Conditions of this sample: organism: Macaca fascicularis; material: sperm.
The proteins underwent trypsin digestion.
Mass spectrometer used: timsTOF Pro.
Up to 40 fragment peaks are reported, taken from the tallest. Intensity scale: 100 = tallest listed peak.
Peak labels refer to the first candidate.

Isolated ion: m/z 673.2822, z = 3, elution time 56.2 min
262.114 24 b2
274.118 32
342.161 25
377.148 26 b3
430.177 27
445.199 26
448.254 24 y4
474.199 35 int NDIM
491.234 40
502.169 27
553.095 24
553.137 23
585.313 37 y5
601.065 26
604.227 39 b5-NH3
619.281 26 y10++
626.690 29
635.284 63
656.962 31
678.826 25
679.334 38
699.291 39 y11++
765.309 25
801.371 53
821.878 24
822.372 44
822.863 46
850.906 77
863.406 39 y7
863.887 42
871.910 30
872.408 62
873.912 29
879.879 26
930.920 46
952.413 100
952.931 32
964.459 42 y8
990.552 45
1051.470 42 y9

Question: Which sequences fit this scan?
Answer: FNDIMC[Carbamidomethyl]WSTDYHLGMK 0.99

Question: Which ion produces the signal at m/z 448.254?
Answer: That's y4 at m/z 448.254, in other words the last 4 residues (LGMK), charge 1+.

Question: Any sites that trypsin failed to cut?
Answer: None were missed.